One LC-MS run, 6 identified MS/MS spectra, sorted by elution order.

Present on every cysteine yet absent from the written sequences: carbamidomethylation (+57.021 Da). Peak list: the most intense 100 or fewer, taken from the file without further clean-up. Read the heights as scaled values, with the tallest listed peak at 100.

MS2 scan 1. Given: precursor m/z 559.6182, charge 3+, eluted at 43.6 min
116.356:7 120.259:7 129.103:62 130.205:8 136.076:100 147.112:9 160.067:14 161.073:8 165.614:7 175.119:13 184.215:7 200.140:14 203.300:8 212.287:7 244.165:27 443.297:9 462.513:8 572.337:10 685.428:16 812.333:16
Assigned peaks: 147.11 -> y1 +K, 244.17 -> y2 +P, 443.30 -> y4 +AK, 572.34 -> y5 +E, 685.43 -> y6 +L, 129.10 -> y1-H2O, 812.33 -> b8-NH3, 200.14 -> internal AK, 136.08 -> immonium Y
Hits: {"QAASHGNYYLEAKPK": "fairly confident"}

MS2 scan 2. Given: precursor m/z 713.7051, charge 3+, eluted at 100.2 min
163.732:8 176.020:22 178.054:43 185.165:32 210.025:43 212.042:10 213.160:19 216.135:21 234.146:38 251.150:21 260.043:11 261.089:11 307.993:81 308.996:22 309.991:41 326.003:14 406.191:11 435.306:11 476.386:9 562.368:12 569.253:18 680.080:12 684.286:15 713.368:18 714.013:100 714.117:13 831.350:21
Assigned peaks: 234.15 -> y2 +SK, 406.19 -> y4 +GD, 569.25 -> y5 +Y, 684.29 -> y6 +D, 831.35 -> y7 +F, 213.16 -> b2 +VL, 562.37 -> b5 +LHV, 216.14 -> y2-H2O, 185.17 -> a2
Hits: {"VLLHVSTSKETLFDYGDSK": "fairly confident"}

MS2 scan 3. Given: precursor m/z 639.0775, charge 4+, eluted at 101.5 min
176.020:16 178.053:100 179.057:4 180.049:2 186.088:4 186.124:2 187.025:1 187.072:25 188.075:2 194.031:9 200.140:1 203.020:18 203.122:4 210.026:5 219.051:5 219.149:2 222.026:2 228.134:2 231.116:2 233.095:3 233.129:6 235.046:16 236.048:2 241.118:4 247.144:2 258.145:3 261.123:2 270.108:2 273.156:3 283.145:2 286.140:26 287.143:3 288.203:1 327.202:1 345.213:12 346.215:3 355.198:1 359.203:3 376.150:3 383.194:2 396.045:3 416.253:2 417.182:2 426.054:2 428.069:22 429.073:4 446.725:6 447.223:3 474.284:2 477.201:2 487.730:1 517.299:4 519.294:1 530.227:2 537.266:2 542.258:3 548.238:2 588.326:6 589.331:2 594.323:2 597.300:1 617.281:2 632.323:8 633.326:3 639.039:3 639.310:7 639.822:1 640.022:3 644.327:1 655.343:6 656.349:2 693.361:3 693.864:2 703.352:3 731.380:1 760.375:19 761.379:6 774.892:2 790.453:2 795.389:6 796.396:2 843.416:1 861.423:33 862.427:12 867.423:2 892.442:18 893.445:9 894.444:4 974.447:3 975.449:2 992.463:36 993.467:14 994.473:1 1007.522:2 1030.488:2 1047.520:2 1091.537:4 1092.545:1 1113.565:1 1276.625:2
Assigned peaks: 345.21 -> y3 +PTK, 416.25 -> y4 +A, 517.30 -> y5 +T, 632.32 -> y6 +D, 795.39 -> y7 +Y, 892.44 -> y8 +P, 446.73 -> y8++, 273.16 -> b3 +SGK, 542.26 -> b6 +PGD, 655.34 -> b7 +L, 867.42 -> b9 +PD, 1030.49 -> b10 +Y, 693.36 -> b13++ +KQV, 774.89 -> b14++ +Y, 327.20 -> y3-H2O, 346.22 -> y3 M+1, 447.22 -> y8++ M+1, 633.33 -> y6 M+1, 656.35 -> b7 M+1, 693.86 -> b13++ M+1, 796.40 -> y7 M+1, 893.45 -> y8 M+1, 894.44 -> y8 M+2
Hits: {"SGKPGDLPDYKQVYLPYDTAPTK": "confident"}

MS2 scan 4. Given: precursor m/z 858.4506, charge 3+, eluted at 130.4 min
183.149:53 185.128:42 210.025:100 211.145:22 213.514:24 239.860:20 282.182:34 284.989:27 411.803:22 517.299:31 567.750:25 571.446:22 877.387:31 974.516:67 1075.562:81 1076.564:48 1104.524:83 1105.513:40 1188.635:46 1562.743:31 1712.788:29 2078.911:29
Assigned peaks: 517.30 -> y4, 974.52 -> y8, 1075.56 -> y9 +T, 185.13 -> b2 +AI, 1104.52 -> b10, 183.15 -> internal PL-CO, 211.15 -> internal PL, 282.18 -> internal PLA, 1076.56 -> y9 M+1
Hits: {"AIAEFAKDEEPLALTDTQLQELK": "fairly confident"}

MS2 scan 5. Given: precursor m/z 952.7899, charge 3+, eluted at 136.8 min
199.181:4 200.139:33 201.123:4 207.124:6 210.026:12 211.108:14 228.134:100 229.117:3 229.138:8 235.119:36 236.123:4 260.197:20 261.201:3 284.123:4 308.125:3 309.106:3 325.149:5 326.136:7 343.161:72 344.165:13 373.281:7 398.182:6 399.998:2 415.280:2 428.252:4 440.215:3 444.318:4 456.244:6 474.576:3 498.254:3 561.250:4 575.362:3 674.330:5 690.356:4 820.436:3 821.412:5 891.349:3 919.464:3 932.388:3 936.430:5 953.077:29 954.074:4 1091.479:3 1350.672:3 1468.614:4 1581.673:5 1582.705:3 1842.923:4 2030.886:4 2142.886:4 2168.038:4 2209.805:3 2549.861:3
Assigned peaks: 260.20 -> y2 +IK, 373.28 -> y3 +L, 444.32 -> y4 +A, 575.36 -> y5 +M, 820.44 -> y7 +NM, 1350.67 -> y11, 228.13 -> b2 +NL, 343.16 -> b3 +D, 456.24 -> b4 +I, 690.36 -> b6 +PH, 211.11 -> b2-NH3, 325.15 -> b3-H2O, 326.14 -> b3-NH3, 200.14 -> a2, 428.25 -> a4, 201.12 -> internal LD-CO, 207.12 -> internal PH-CO, 229.12 -> internal LD, 235.12 -> internal PH, 398.18 -> internal PHY, 440.22 -> internal YYL, 561.25 -> internal PHYY, 674.33 -> internal PHYYL, 229.14 -> b2 M+1, 236.12 -> internal PH M+1, 261.20 -> y2 M+1, 344.17 -> b3 M+1
Hits: {"NLDIPHYYLFDDCRVDNMMALIK": "fairly confident"}

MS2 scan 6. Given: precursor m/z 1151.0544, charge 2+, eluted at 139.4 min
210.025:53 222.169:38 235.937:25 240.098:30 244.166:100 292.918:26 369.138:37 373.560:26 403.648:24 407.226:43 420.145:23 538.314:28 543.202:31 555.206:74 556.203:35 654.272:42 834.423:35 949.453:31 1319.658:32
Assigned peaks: 244.17 -> y2 +PK, 407.23 -> y3 +Y, 834.42 -> y8, 949.45 -> y9 +D, 1319.66 -> y12 +WAL, 240.10 -> b2 +(-17.03)-QQ, 369.14 -> b3 +E, 555.21 -> b5 +GE, 654.27 -> b6 +V
Hits: {"(-17.03)-QQEGEVAGSLWALDGGELAYPK": "fairly confident"}

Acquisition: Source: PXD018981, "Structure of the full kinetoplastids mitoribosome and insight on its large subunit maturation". Species in the dataset: Leishmania tarentolae and Trypanosoma cruzi cruzi. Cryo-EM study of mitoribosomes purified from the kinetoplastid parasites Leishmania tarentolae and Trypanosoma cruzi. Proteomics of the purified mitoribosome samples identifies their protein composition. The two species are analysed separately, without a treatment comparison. The proteins underwent trypsin digestion. The mass spectrometer was Q Exactive.